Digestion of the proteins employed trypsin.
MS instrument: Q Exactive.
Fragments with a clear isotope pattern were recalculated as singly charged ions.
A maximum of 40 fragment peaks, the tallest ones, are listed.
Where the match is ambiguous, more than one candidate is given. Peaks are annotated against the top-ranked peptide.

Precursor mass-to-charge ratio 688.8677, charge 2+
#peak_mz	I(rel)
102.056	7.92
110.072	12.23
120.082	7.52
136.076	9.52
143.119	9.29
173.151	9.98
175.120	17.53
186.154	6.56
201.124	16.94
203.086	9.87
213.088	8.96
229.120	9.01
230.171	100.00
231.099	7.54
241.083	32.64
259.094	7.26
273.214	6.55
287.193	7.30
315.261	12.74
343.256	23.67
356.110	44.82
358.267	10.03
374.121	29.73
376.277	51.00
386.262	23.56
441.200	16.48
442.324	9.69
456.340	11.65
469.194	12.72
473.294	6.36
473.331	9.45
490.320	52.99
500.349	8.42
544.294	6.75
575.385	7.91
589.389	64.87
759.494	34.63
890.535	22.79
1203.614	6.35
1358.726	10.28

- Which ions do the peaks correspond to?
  [(102.056, "a_1"), (201.124, "int(DI-CO)"), (203.086, "int(MA)"), (229.120, "int(DI)"), (230.171, "whole tag"), (231.099, "a_2"), (241.083, "b_2-H2O"), (259.094, "b_2"), (356.110, "b_3-H2O"), (358.267, "y_1-H2O"), (374.121, "b_3"), (376.277, "y_1"), (469.194, "b_4-H2O"), (473.294, "y_2-NH3"), (490.320, "y_2"), (589.389, "y_3"), (759.494, "y_5"), (890.535, "y_6")]

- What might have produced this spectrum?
  EEDIMAVVNK(+229.16) (prob. 0.99)

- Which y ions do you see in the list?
  y1, y2, y3, y5 and y6.

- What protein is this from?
  Co-chaperonin GroES (groES, Q0KDR8), residues 87 to 96.